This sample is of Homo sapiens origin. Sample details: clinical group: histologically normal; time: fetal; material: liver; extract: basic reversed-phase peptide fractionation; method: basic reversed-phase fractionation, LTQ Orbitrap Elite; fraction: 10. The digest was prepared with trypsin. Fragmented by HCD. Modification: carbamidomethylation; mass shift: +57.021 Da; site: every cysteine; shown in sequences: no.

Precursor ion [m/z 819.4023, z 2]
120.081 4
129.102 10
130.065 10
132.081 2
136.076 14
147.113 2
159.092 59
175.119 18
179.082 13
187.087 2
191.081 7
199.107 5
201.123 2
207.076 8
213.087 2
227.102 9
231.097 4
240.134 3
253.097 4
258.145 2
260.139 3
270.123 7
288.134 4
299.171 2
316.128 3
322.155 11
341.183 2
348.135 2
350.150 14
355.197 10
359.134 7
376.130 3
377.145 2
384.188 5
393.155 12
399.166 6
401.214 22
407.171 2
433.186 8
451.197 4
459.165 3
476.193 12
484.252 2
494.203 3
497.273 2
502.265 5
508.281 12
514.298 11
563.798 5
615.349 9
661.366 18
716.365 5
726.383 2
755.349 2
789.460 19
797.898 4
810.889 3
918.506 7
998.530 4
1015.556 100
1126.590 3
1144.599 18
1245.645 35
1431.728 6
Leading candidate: (+43.01)-YWTEPEKFLPER
Posterior probability: 99%
Mods: carbamylation on the N-terminus; Elemental formula: C77H108N18O22; Theoretical neutral mass: 1636.7886 Da; Mass error: +0.9 ppm; Matched intensity: 80%; Cleavages seen: 10 of 11; Neutral mass: 1636.790 Da
Fragment assignments: 120.081 (Imm-F), 136.076 (Imm-Y), 159.092 (Imm-W), 175.119 (y1), 179.082 (a1), 199.107 (internal EP-CO), 207.076 (b1), 213.087 (internal TE-H2O), 227.102 (internal EP), 231.097 (internal TE), 240.134 (internal EK-H2O), 258.145 (internal EK), 260.139 (internal WT-CO), 270.123 (internal WT-H2O), 288.134 (internal WT), 355.197 (internal PEK), 384.188 (y3-NH3), 393.155 (b2), 401.214 (y3), 476.193 (b3-H2O), 494.203 (b3), 497.273 (y4-NH3), 502.265 (internal PEKF), 508.281 (y8++), 514.298 (y4), 563.798 (y9-H2O++), 615.349 (internal PEKFL), 661.366 (y5), 716.365 (y11++), 789.460 (y6), 810.889 (precursor-NH3++), 918.506 (y7), 998.530 (y8-NH3), 1015.556 (y8), 1126.590 (y9-H2O), 1144.599 (y9), 1245.645 (y10), 1431.728 (y11)